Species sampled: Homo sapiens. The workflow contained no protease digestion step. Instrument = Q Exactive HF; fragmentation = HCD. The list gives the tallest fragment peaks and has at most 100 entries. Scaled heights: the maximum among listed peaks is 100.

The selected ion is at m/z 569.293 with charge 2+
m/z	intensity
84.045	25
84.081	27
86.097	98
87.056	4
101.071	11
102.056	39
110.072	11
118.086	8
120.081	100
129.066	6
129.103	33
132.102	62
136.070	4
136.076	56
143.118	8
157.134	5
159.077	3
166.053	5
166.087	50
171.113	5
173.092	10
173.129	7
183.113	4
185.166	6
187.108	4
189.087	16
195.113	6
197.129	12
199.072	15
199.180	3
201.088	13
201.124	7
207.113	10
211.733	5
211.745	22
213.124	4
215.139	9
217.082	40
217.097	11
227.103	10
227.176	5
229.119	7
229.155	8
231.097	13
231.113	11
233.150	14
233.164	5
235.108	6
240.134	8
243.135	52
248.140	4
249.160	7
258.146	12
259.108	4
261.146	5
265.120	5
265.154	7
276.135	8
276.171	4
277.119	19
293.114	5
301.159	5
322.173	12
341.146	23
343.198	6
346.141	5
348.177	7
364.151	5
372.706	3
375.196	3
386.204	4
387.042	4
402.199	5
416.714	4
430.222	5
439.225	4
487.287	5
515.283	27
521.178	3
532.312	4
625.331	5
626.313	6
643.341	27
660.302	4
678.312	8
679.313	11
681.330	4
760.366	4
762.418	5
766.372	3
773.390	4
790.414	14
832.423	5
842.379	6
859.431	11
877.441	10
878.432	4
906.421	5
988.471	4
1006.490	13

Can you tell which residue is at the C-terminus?
Residue: leucine or isoleucine (L/I).

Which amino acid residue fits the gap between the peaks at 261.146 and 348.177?
Measured gap 87.031 versus residue mass 87.032: a match to serine (S).

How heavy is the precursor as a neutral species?
1136.571 Da; that is (m/z − 1.00728) times 2.

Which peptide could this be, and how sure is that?
1. KESGIQFSEL (99%)

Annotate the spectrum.
120.081 [imm(F)], 86.097 [imm(L/I)], 132.102 [y1], 243.135 [y2-H2O], 102.056 [imm(E)], 84.081 [imm(K-NH3)], 515.283 [b5], 643.341 [b6], 84.045 [imm(E-H2O)], 790.414 [b7], 1006.490 [b9], 322.173 [b6(2+)], 258.146 [b2], 859.431 [b8-H2O], 101.071 [imm(Q)], 877.441 [b8], 240.134 [b2-H2O], 348.177 [y3], 626.313 [b6-NH3], 402.199 [b4], 346.141 [FSE-H2O internal], 487.287 [a5], 364.151 [FSE internal], 625.331 [b6-H2O], 430.222 [b8-H2O(2+)], 762.418 [a7], 261.146 [y2], 773.390 [b7-NH3], 386.204 [SGIQ internal], 988.471 [b9-H2O], 439.225 [b8(2+)]